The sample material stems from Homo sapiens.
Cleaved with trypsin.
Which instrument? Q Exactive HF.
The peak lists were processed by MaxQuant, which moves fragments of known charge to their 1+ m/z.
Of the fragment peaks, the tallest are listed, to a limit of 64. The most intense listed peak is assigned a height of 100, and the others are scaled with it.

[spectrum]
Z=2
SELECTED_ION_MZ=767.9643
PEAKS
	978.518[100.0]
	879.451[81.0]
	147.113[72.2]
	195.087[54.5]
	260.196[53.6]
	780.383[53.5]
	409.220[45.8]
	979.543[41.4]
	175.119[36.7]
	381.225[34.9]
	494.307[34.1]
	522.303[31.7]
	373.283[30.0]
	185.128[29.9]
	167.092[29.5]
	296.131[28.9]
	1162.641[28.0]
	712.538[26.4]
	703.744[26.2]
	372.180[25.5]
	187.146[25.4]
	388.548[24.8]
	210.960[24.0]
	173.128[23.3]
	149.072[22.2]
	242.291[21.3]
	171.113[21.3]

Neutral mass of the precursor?
Neutral mass = 2 × (m/z − 1.00728) = 1533.914 Da.

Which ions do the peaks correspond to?
y1 +K	147.113
y2 +L	260.196
y3 +L	373.283
b4	409.220
b5 +L	522.303
b7 +EE	780.383
b8 +V	879.451
b9 +V	978.518
b11 +LA	1162.641
a2	187.146
a4	381.225
a5	494.307
internal GH-CO	167.092
internal LA	185.128
internal GH	195.087

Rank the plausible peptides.
LTGHLEEVVLALLK
Est. probability: 0.99

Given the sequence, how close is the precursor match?
Calculated m/z: 767.9638; error: +0.7 ppm.

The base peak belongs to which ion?
m/z 978.518 is due to b9, that is, the first 9 residues (LTGHLEEVV), charge 1+.

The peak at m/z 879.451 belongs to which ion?
m/z 879.451 represents b8, namely the first 8 residues (LTGHLEEV), charge 1+.